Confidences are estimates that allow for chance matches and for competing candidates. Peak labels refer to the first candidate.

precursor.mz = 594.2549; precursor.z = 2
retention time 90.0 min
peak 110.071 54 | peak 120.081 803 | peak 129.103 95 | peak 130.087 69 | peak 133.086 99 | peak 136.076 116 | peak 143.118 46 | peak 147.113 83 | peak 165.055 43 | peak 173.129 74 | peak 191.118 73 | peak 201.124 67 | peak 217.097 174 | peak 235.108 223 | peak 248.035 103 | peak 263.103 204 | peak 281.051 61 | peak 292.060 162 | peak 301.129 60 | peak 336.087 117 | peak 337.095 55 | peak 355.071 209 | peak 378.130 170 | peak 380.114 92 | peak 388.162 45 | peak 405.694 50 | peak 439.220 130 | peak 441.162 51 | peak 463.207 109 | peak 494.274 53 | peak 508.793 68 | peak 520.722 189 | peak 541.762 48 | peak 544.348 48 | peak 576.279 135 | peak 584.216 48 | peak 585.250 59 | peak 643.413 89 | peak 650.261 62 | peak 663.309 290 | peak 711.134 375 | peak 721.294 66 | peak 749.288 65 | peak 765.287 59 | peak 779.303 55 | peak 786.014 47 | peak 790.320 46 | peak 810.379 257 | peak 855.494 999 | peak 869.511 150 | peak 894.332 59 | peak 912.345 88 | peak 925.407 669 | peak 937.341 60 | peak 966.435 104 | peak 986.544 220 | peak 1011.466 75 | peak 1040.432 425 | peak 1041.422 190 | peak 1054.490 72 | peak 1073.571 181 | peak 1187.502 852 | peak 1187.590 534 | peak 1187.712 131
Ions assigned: y1 +K (147.113), y3 +YE (439.220), y4 +H (576.279), y5 +S (663.309), y6 +F (810.379), y6^2 (405.694), y7 +D (925.407), y7^2 (463.207), y8 +D (1040.432), y8^2 (520.722), b2 +FD (263.103), b3 +D (378.130), b6 +FSH (749.288), b7 +Y (912.345), y1-H2O (129.103), y1-NH3 (130.087), a2 (235.108), a6 (721.294), precursor-H2O^2 (585.250), precursor (1187.502), int. HY (301.129), int. SHY (388.162), immonium H (110.071), immonium F (120.081), immonium Y (136.076)
Candidate: FDDFSHYEK
Conf.: 99%
Chemical formula: C55H70N12O18 | Calculated monoisotopic mass: 1186.4931 Da | Explained intensity: 51% | Species: Homo sapiens | Residues the ladder does not order: none

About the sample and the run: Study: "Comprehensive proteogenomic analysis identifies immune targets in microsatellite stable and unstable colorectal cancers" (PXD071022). Sample organism: Homo sapiens. Sample conditions: material: primary tumor tissue (colon); clinical group: colorectal adenocarcinoma; extract: HLA class I peptides (W6/32 immunoprecipitation). No digest: the peptides were measured without adding a protease. The instrument was Orbitrap Ascend.